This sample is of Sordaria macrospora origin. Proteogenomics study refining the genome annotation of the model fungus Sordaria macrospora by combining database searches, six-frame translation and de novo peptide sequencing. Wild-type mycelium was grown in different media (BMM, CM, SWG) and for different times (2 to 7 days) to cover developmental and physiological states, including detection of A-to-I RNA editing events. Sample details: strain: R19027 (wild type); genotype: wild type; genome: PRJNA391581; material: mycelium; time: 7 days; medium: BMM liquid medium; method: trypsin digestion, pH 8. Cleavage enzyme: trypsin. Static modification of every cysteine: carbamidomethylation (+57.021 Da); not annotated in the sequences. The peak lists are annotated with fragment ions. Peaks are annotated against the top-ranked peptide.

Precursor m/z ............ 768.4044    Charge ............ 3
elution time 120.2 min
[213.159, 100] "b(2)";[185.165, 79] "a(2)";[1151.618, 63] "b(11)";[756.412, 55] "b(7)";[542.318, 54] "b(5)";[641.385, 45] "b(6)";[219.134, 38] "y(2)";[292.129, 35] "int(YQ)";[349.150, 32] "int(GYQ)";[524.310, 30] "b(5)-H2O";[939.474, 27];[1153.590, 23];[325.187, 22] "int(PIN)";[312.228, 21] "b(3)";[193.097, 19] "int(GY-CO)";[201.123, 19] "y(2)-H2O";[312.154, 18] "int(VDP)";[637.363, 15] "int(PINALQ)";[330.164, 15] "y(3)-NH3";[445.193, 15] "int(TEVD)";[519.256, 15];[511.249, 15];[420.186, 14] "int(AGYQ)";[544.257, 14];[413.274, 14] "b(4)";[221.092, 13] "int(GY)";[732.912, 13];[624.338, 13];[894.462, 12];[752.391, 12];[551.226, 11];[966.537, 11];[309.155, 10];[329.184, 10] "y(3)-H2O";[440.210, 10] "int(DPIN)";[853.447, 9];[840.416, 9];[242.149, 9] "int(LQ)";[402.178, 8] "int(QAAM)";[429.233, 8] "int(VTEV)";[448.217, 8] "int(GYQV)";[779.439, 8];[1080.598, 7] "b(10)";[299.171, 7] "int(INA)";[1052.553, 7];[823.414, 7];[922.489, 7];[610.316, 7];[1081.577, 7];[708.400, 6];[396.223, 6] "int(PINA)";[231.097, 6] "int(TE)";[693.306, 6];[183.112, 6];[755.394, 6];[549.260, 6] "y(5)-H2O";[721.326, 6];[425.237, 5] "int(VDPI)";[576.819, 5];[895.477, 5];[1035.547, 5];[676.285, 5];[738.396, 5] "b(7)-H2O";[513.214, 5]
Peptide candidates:
- VIVTEVDPINALQAAMAGYQVT (very likely, 90%)
Modifications: none | Chemical formula: C102H167N25O33S | Monoisotopic mass: 2302.1879 Da | Matched intensity: 73% | Bonds covered: 9 of 21 | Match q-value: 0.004 | Neutral mass: 2302.191 Da | Order not shown by the fragments: V1-I2, P8-N10, L12-Q20, V21-T22